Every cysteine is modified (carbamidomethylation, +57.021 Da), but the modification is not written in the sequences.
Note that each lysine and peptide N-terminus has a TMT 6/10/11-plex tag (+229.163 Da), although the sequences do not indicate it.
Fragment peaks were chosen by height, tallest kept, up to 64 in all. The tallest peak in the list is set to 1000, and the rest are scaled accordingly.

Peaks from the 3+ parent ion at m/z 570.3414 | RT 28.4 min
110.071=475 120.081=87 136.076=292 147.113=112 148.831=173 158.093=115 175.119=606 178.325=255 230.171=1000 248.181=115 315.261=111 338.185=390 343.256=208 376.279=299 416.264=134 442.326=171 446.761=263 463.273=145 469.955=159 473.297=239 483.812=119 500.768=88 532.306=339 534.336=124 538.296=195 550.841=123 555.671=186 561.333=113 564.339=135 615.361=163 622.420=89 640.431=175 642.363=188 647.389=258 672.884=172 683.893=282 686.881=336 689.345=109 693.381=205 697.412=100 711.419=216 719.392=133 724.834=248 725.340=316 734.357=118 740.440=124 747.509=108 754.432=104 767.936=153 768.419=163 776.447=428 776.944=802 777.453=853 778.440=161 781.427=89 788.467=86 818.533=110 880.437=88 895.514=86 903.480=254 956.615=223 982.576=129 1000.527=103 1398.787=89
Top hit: LHEKTPEQLR
Reliability: 99%
Modifications: only the fixed ones | Theoretical neutral mass: 1708.0037 Da | Mass error: -0.8 ppm | Explained intensity: 30% | Protein match: Medium-chain acyl-CoA ligase ACSF2, mitochondrial (ACSF2, Q96CM8)
Ion assignments:
110.071=475 [imm H] 120.081=87 [?] 136.076=292 [?] 147.113=112 [?] 148.831=173 [?] 158.093=115 [y1-NH3] 175.119=606 [y1] 178.325=255 [?] 230.171=1000 [intact tag] 248.181=115 [?] 315.261=111 [a1] 338.185=390 [?] 343.256=208 [b1] 376.279=299 [?] 416.264=134 [y3] 442.326=171 [?] 446.761=263 [?] 463.273=145 [?] 469.955=159 [?] 473.297=239 [?] 483.812=119 [b4²⁺] 500.768=88 [?] 532.306=339 [?] 534.336=124 [b5²⁺] 538.296=195 [?] 550.841=123 [y7²⁺] 555.671=186 [?] 561.333=113 [?] 564.339=135 [precursor-H2O³⁺] 615.361=163 [y8²⁺] 622.420=89 [?] 640.431=175 [?] 642.363=188 [y5] 647.389=258 [b7²⁺] 672.884=172 [?] 683.893=282 [y9²⁺] 686.881=336 [?] 689.345=109 [?] 693.381=205 [?] 697.412=100 [?] 711.419=216 [b8²⁺] 719.392=133 [?] 724.834=248 [?] 725.340=316 [?] 734.357=118 [?] 740.440=124 [?] 747.509=108 [?] 754.432=104 [?] 767.936=153 [?] 768.419=163 [?] 776.447=428 [?] 776.944=802 [?] 777.453=853 [?] 778.440=161 [?] 781.427=89 [?] 788.467=86 [?] 818.533=110 [?] 880.437=88 [?] 895.514=86 [?] 903.480=254 [?] 956.615=223 [?] 982.576=129 [?] 1000.527=103 [?] 1398.787=89 [?]

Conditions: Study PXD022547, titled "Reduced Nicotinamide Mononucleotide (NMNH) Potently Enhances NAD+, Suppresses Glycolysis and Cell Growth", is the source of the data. Source species: Homo sapiens. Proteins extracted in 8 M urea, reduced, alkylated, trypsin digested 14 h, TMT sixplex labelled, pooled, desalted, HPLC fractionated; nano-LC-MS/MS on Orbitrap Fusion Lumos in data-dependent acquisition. Recorded for this sample: material: cultured cells. Peptides were produced with trypsin as the protease. For these measurements the instrument was Orbitrap Fusion Lumos and fragmentation was done by HCD.